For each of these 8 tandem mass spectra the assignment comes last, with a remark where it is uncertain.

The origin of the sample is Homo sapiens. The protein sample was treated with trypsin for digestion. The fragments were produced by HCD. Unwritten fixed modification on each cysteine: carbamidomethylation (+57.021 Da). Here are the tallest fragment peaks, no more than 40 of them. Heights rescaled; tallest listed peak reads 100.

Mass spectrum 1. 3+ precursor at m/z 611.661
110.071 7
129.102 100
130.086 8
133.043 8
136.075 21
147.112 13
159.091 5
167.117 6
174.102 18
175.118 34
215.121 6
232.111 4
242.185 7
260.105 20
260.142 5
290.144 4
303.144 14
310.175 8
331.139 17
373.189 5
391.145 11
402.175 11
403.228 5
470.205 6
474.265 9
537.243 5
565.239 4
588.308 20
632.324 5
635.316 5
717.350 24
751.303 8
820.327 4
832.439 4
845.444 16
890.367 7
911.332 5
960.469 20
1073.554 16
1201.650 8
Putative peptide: KMQMLKLDKENAIDR
Conf.: possible
Other contenders: KMQMLKLDKENALDR - possible
I/L variants: identical fragment masses.
Observed mass: 1831.961 Da
Peaks accounted for (first sequence): 175.118 [y1]; 290.144 [y2]; 403.228 [y3]; 474.265 [y4]; 588.308 [y5]; 717.350 [y6]; 845.444 [y7]; 960.469 [y8]; 1073.554 [y9]; 1201.650 [y10]; 260.142 [b2]; 632.324 [b5]; 373.189 [int(QML)]; 391.145 [int(MQM)]

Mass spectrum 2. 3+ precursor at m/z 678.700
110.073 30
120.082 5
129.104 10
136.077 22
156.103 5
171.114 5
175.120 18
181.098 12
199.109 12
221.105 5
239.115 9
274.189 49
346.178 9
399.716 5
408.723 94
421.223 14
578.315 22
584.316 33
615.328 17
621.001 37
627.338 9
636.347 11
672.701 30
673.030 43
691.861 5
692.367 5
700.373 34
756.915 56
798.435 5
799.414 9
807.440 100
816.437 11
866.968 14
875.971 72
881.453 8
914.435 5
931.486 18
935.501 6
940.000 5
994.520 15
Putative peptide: [Acetyl]-LQHTLQQVLDQREEVR
Conf.: confident
Monoisotopic mass: 2033.0654 Da
Taxon: Homo sapiens
Observed mass: 2033.078 Da
Order not fixed by the main ion series: Q7-D10, Q11-E14
Peaks accounted for: 175.120 [y1]; 274.189 [y2]; 816.437 [y6]; 408.723 [y6++]; 636.347 [y10++]; 700.373 [y11++]; 756.915 [y12++]; 807.440 [y13++]; 875.971 [y14++]; 584.316 [y14+++]; 940.000 [y15++]; 156.103 [b1]; 421.223 [b3]; 798.435 [y6-H2O]; 799.414 [y6-NH3]; 399.716 [y6-H2O++]; 914.435 [y7-NH3]; 627.338 [y10-H2O++]; 691.861 [y11-NH3++]; 866.968 [y14-H2O++]; 931.486 [y15-NH3++]; 672.701 [prec-H2O+++]; 673.030 [prec-NH3+++]; 221.105 [int(HT-H2O)]; 239.115 [int(HT)]; 110.073 [imm. H]; 692.367 [y11-NH3++ iso1]

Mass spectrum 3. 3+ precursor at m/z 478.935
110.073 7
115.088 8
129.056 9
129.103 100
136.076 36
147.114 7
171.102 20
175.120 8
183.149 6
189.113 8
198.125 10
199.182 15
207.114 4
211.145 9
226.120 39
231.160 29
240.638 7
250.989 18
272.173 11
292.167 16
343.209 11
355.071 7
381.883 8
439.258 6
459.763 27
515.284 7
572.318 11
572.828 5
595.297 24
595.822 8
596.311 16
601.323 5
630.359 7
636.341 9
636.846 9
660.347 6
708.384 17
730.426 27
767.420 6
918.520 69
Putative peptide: YKPQPLIN[Deamidated]HAPR
Conf.: confident
Monoisotopic mass: 1433.7779 Da
Taxon: Homo sapiens
Observed mass: 1433.783 Da
Order not fixed by the main ion series: Y1-K2, P3-Q4, P5-L6
Peaks accounted for: 175.120 [y1]; 272.173 [y2]; 343.209 [y3]; 240.638 [y4++]; 595.297 [y5]; 708.384 [y6]; 918.520 [y8]; 459.763 [y8++]; 572.318 [y10++]; 381.883 [y10+++]; 292.167 [b2]; 515.284 [y9-NH3++]; 183.149 [int(PL-CO)]; 198.125 [int(PQ-CO)]; 211.145 [int(PL)]; 226.120 [int(PQ)]; 439.258 [int(PLIN[Deamidated])]; 110.073 [imm. H]; 136.076 [imm. Y]

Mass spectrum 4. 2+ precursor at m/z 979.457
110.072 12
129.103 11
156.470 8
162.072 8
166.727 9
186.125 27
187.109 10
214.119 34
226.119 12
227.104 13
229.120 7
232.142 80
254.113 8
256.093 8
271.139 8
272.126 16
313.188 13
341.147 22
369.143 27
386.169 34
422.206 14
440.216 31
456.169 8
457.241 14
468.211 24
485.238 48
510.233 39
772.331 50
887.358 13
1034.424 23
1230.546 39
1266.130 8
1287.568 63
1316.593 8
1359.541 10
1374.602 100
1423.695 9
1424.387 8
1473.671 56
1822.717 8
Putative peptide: N[Deamidated]GVNVVSGPVFDFDYDGR
Conf.: probable
Monoisotopic mass: 1956.8854 Da
Taxon: Homo sapiens
Observed mass: 1956.899 Da
Order not fixed by the main ion series: N1-V3, P9-V10, F13-D14, Y15-D16, G17-R18
Peaks accounted for: 232.142 [y2]; 510.233 [y4]; 772.331 [y6]; 887.358 [y7]; 1034.424 [y8]; 1230.546 [y10]; 1287.568 [y11]; 1374.602 [y12]; 1473.671 [y13]; 272.126 [b3]; 386.169 [b4]; 485.238 [b5]; 254.113 [b3-H2O]; 369.143 [b4-NH3]; 468.211 [b5-NH3]; 457.241 [a5]; 186.125 [int(VN-CO)]; 187.109 [int(VS)]; 214.119 [int(VN)]; 271.139 [int(GVN)]; 313.188 [int(VNV)]

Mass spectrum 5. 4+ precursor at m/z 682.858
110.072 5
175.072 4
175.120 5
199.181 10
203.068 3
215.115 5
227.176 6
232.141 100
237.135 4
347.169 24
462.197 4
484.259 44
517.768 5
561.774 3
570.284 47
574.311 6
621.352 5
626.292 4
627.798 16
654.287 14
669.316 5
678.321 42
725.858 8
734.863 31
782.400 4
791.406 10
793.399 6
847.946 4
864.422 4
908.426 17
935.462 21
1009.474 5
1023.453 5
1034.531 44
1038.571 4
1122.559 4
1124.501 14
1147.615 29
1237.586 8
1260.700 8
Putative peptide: DSSQVHPLAVLLLTDGDVHIRDDGR
Conf.: confident
Monoisotopic mass: 2727.3940 Da
Taxon: Homo sapiens
Observed mass: 2727.403 Da
Order not fixed by the main ion series: D1-S2, S3-H6, P7-L8, G16-D17, V18-R21
Peaks accounted for: 175.120 [y1]; 232.141 [y2]; 347.169 [y3]; 462.197 [y4]; 484.259 [y8++]; 570.284 [y10++]; 627.798 [y11++]; 678.321 [y12++]; 734.863 [y13++]; 791.406 [y14++]; 847.946 [y15++]; 203.068 [b2]; 654.287 [b6]; 864.422 [b8]; 935.462 [b9]; 1034.531 [b10]; 517.768 [b10++]; 1147.615 [b11]; 574.311 [b11++]; 1260.700 [b12]; 215.115 [y2-NH3]; 561.774 [y10-NH3++]; 669.316 [y12-H2O++]; 725.858 [y13-H2O++]; 782.400 [y14-H2O++]; 175.072 [a2]; 626.292 [a6]; 199.181 [int(LL-CO)]; 227.176 [int(LL)]; 237.135 [int(VH)]; 110.072 [imm. H]

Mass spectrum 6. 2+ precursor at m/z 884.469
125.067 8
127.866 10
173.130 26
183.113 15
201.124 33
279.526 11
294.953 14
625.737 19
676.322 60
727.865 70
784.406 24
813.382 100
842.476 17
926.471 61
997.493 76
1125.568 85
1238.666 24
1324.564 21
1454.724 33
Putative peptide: SLLSEIQALHAQMNGR
Conf.: confident
Monoisotopic mass: 1766.9098 Da
Taxon: Homo sapiens
Observed mass: 1766.923 Da
Order not fixed by the main ion series: S1-L2, S4-E5, A11-R16
Peaks accounted for: 676.322 [y6]; 813.382 [y7]; 926.471 [y8]; 997.493 [y9]; 1125.568 [y10]; 1238.666 [y11]; 1454.724 [y13]; 727.865 [y13++]; 784.406 [y14++]; 201.124 [b2]; 842.476 [b8]; 183.113 [b2-H2O]; 173.130 [a2]

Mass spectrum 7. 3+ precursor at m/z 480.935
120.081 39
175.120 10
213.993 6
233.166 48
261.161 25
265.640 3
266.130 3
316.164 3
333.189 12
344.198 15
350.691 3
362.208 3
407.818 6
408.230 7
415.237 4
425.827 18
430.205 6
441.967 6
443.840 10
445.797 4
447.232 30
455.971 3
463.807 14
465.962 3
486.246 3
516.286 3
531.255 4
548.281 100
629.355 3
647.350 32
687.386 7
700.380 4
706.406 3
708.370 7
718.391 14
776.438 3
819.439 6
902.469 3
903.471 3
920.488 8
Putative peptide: FIFLTTAVTNSAR
Conf.: confident
Monoisotopic mass: 1439.7773 Da
Taxon: Homo sapiens
Observed mass: 1439.783 Da
Order not fixed by the main ion series: F1-I2, S11-A12
Peaks accounted for: 175.120 [y1]; 333.189 [y3]; 447.232 [y4]; 548.281 [y5]; 647.350 [y6]; 718.391 [y7]; 819.439 [y8]; 920.488 [y9]; 261.161 [b2]; 408.230 [b3]; 316.164 [y3-NH3]; 430.205 [y4-NH3]; 531.255 [y5-NH3]; 265.640 [y5-H2O++]; 266.130 [y5-NH3++]; 700.380 [y7-H2O]; 350.691 [y7-H2O++]; 902.469 [y9-H2O]; 776.438 [b7-H2O]; 233.166 [a2]; 344.198 [int(FLT-H2O)]; 362.208 [int(FLT)]; 120.081 [imm. F]

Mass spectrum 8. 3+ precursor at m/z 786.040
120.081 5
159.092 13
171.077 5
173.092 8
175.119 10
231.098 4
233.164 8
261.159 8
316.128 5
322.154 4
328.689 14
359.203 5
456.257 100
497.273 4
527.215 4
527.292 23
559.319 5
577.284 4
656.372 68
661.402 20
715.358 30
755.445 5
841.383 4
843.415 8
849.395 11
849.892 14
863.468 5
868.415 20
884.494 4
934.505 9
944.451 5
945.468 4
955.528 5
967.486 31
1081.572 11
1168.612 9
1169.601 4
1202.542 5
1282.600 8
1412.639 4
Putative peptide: [Acetyl]-EAALANQEVWEETQGMAPPSR
Conf.: probable
Monoisotopic mass: 2355.0801 Da
Taxon: Homo sapiens
Observed mass: 2355.098 Da
Order not fixed by the main ion series: E1-W10, G15-M16, P19-S20
Peaks accounted for: 175.119 [y1]; 359.203 [y3]; 456.257 [y4]; 527.292 [y5]; 715.358 [y7]; 843.415 [y8]; 944.451 [y9]; 1202.542 [y11]; 1412.639 [b12]; 159.092 [imm. W]